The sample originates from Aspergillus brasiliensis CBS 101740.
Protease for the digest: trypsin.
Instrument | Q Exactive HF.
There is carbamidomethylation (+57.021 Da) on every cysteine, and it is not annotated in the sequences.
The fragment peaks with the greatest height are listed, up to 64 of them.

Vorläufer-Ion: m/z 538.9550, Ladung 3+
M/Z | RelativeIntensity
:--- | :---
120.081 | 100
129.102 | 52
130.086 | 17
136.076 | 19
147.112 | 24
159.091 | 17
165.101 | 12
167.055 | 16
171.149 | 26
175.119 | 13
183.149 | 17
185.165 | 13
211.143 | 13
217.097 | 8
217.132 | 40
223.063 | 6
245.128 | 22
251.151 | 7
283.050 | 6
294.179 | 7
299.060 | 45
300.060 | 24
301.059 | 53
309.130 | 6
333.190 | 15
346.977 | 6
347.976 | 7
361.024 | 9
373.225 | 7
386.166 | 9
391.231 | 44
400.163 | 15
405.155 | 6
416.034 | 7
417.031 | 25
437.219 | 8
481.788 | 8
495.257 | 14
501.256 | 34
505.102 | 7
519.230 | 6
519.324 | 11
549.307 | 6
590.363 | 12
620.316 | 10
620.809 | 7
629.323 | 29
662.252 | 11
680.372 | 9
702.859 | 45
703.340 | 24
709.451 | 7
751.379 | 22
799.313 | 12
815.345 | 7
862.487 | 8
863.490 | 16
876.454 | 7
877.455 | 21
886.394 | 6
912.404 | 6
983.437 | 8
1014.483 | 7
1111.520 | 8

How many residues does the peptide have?
13 residues long.

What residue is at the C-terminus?
K, that is, lysine.

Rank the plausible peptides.
LPFCQEHLAKPFK
Confidence in the match: 99%
Not ruled out: nothing close

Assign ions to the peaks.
{"y1": 147.11, "y2": 294.18, "y3": 391.23, "y4": 519.32, "y5": 590.36, "y9²⁺": 549.31, "y10²⁺": 629.32, "y11²⁺": 702.86, "y12²⁺": 751.38, "y12³⁺": 501.26, "b2": 211.14, "b7": 912.40, "y1-H2O": 129.10, "y1-NH3": 130.09, "y3-H2O": 373.23, "y10-H2O²⁺": 620.32, "y10-NH3²⁺": 620.81, "a2": 183.15, "PFC internal": 405.16, "PFCQEH internal": 799.31, "imm. F": 120.08}